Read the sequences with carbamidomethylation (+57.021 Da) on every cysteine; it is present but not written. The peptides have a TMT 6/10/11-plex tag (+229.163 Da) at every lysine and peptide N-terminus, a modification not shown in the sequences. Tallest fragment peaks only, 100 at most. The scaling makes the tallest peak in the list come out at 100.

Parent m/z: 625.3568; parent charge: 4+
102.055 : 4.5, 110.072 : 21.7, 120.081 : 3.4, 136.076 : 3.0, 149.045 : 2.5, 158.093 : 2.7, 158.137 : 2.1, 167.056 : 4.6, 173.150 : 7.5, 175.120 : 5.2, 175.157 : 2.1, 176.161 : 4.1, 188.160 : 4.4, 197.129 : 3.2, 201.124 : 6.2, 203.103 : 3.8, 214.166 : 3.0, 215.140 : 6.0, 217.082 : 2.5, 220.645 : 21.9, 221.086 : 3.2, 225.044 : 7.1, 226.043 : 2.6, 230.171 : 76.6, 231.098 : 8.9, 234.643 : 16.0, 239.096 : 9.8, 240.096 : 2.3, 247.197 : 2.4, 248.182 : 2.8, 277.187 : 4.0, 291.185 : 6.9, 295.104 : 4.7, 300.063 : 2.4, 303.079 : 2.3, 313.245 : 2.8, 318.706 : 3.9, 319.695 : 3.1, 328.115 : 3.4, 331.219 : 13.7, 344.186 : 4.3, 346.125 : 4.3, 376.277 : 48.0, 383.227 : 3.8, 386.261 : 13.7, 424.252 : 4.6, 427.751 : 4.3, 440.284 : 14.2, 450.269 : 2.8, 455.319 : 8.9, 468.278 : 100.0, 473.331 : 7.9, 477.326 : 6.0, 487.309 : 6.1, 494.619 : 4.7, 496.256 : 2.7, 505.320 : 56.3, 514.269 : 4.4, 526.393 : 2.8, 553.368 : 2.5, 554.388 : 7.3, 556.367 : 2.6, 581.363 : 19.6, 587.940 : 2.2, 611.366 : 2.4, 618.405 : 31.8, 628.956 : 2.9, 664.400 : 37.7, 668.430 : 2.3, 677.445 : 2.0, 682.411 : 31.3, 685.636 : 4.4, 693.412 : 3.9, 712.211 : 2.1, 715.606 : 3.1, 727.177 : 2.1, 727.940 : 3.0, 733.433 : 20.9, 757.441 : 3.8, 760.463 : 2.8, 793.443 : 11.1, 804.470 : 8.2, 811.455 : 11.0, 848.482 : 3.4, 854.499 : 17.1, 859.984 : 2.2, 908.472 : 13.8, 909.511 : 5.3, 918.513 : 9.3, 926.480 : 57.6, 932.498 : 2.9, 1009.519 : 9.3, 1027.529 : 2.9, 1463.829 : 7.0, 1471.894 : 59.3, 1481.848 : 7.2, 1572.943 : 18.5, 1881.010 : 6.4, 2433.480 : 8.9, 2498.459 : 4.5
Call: THLTEDTPKVNADIEK, probability 0.99
Error: -0.6 ppm
Protein match: Sterol-4-alpha-carboxylate 3-dehydrogenase, decarboxylating (NSDHL, Q15738)
Residues: 16-31
Protein's organism: Homo sapiens
Order taken from the database: P8-K9
Annotated peaks: y1 376.277, y2 505.320, y3 618.405, y4 733.433, y5 804.470, y6 918.513, y9 1471.894, y10 1572.943, b1 331.219, b2 468.278, b2++ 234.643, b3 581.363, b3++ 291.185, b4 682.411, b5 811.455, b6 926.480, b7 1027.529, b7++ 514.269, b9 1481.848, b9+++ 494.619, b13 1881.010, y2-H2O 487.309, y9-NH3++ 727.940, b2-H2O 450.269, b4-H2O 664.400, b5-H2O 793.443, b6-H2O 908.472, b7-H2O 1009.519, b9-H2O 1463.829, b13-NH3++ 932.498, a2 440.284, a3 553.368, internal LT-H2O 197.129, internal TE-CO 203.103, internal LT 215.140, internal DT 217.082, internal TE 231.098, internal TED-H2O 328.115, internal TED 346.125, internal PK 455.319, internal PKV 554.388, internal TPK 556.367, internal PKVN 668.430, internal PKVNAD 854.499, immonium E 102.055, immonium H 110.072, intact tag 230.171

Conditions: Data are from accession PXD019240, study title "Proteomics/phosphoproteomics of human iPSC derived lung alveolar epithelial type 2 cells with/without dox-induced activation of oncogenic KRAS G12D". The specimen is from Homo sapiens. Experimental condition: strain: iPSC line with NKX2-1 GFP and SFTPC tdTomato reporters; material: iPSC-derived alveolar epithelial type 2 cells; genotype: doxycycline-inducible KRAS G12D in AAVS1; extract: whole proteome; tmt mix: doxycycline vs vehicle. Peptides were generated by digestion with trypsin. Tandem mass spectra were obtained on Q Exactive HF-X. Multiply charged fragments may be listed at their singly charged m/z, since the data were charge-deconvoluted.